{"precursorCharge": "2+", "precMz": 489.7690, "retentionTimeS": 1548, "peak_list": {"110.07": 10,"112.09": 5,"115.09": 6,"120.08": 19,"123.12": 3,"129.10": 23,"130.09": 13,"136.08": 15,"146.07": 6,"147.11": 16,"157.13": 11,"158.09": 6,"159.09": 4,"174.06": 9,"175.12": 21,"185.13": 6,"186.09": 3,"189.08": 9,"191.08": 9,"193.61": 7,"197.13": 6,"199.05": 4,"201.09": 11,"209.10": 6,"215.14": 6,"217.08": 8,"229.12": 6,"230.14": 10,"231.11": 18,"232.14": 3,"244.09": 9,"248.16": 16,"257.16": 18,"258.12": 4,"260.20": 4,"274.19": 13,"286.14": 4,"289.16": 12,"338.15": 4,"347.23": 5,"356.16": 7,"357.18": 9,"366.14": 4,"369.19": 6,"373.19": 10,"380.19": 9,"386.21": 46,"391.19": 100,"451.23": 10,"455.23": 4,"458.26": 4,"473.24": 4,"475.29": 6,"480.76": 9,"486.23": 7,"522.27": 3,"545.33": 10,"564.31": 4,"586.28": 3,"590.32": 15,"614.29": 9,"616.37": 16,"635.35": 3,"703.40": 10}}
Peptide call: QFLDQVTK (0.99)
Peak assignments: 120.08 is imm F, 130.09 is y1-NH3, 147.11 is y1, 248.16 is y2, 258.12 is b2-H2O, 347.23 is y3, 458.26 is y4-NH3, 475.29 is y4, 480.76 is p-H2O 2+, 486.23 is b4-H2O, 590.32 is y5, 614.29 is b5-H2O, 703.40 is y6

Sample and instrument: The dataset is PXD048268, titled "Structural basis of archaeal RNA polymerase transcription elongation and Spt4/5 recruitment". Source species: Pyrococcus furiosus. Recorded for this sample: material: His-tag affinity eluate from cell lysate; genotype: His-tagged rpoD (RNA polymerase subunit D); treatment: pulldown bait: His-tagged RNA polymerase; time: 12 hours growth; medium: half-strength SME with yeast extract, peptone, pyruvate; setting: 95 °C, anaerobic. Protease used: trypsin. Analysis was carried out on Q Exactive HF.